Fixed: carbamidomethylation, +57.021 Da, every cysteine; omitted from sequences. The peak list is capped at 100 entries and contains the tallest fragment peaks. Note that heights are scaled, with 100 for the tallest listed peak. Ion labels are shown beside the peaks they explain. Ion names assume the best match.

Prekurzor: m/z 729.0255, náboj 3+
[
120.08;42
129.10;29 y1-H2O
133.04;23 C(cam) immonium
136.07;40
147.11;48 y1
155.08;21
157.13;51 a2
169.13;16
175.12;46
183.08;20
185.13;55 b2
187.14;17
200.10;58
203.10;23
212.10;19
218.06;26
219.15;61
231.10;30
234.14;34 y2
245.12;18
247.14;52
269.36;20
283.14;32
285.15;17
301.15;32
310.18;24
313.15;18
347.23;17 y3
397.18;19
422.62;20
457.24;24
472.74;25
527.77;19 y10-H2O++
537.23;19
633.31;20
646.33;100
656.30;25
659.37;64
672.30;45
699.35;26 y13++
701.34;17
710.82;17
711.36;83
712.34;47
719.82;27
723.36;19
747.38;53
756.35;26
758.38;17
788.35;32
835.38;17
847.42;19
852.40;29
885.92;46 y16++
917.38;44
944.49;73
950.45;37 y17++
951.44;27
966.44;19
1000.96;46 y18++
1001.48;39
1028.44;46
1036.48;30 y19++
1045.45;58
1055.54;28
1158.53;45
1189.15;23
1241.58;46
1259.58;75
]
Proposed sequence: IATEGCRPPMTPGMPNQLSK
Match confidence: 90%
Mods: only the fixed ones
Molecular formula: C91H153N27O29S3
Mass error: +2.6 ppm
Bonds covered: 8 of 19
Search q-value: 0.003
Neutral mass: 2184.055 Da
Residues the ladder does not order: G5-R7, P8-Q17

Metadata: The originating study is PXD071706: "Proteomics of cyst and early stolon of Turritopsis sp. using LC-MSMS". Experimental condition: organism: Turritopsis sp; material: cyst; treatment: mechanical injury. The enzyme used for digestion was trypsin. Spectra were recorded on LTQ Orbitrap using HCD fragmentation.